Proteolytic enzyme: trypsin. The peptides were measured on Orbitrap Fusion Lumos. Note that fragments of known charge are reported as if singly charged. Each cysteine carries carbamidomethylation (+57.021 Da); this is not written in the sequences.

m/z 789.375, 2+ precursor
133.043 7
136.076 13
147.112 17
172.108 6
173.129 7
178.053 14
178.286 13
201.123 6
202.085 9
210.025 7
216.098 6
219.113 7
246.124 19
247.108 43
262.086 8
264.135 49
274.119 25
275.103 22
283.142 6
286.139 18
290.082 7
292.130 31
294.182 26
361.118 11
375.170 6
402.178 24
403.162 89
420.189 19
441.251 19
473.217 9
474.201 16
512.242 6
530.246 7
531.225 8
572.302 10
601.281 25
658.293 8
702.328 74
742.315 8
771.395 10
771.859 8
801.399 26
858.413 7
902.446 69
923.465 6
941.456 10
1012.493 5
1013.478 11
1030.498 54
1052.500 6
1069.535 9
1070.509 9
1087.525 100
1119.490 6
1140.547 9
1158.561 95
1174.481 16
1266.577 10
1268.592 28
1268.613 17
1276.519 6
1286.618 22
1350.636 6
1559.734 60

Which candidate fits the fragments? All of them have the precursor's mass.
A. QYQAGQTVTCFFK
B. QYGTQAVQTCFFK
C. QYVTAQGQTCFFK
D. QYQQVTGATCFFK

A, that is, QYQAGQTVTCFFK. Matching the b and y ions to the spectrum gives 13 for A, 7 for B, 7 for C and 10 for D.

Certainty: 99%
Marked peaks:
m/z 133.043: C(cam) immonium
m/z 136.076: Y immonium
m/z 147.112: y1
m/z 173.129: TV-CO internal
m/z 201.123: TV internal
m/z 262.086: TC internal
m/z 264.135: a2
m/z 274.119: b2-H2O
m/z 275.103: b2-NH3
m/z 292.130: b2
m/z 294.182: y2
m/z 402.178: b3-H2O
m/z 403.162: b3-NH3
m/z 420.189: b3
m/z 441.251: y3
m/z 473.217: b4-H2O
m/z 474.201: b4-NH3
m/z 531.225: b5-NH3
m/z 601.281: y4
m/z 658.293: b6-H2O
m/z 702.328: y5
m/z 801.399: y6
m/z 858.413: b8-H2O
m/z 902.446: y7
m/z 1012.493: y8-H2O
m/z 1013.478: y8-NH3
m/z 1030.498: y8
m/z 1070.509: y9-NH3
m/z 1087.525: y9
m/z 1119.490: b10-H2O
m/z 1140.547: y10-H2O
m/z 1158.561: y10
m/z 1268.613: y11-H2O
m/z 1286.618: y11